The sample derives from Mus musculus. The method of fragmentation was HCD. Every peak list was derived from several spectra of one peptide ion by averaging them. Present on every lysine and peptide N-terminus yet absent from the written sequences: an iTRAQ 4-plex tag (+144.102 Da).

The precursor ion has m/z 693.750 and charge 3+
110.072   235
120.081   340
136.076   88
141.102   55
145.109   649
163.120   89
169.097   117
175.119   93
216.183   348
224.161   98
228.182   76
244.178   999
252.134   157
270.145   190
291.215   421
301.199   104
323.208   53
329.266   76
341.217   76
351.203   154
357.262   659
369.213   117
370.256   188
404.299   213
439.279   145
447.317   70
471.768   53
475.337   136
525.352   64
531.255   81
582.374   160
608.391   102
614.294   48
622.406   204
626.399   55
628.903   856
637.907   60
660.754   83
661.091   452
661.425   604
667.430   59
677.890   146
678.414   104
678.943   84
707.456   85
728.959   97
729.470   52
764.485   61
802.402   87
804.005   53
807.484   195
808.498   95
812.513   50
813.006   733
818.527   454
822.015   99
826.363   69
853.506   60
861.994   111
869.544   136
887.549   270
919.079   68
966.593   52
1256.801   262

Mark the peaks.
mz,ion
120.081,imm. F
141.102,int. PA-CO
145.109,whole tag
169.097,int. PA
216.183,a1
244.178,b1
252.134,int. PAT-H2O
270.145,int. PAT
291.215,y1
329.266,a2
357.262,b2
369.213,int. PATV
370.256,int. PK
404.299,y2
475.337,y3
525.352,b4
582.374,b9-H3PO4²⁺
608.391,b5-H2O
622.406,y4
626.399,b5
628.903,y9-H3PO4²⁺
661.091,prec-H3PO4³⁺
661.425,prec-H3PO4³⁺+i
677.890,y9²⁺
707.456,b6-H2O
728.959,y11-H3PO4²⁺
729.470,y11-H3PO4²⁺+i
764.485,y12-H3PO4²⁺
813.006,y13-H3PO4²⁺
818.527,y6
861.994,y13²⁺
869.544,y14-H3PO4²⁺
887.549,y7-H3PO4
1256.801,y9-H3PO4

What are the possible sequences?
1. VIPATVPKS[Phospho]PVFALK	0.99

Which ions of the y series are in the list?
y1, y2, y3, y4, y6, y9 and y13.

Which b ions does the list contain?
b1, b2, b4 and b5.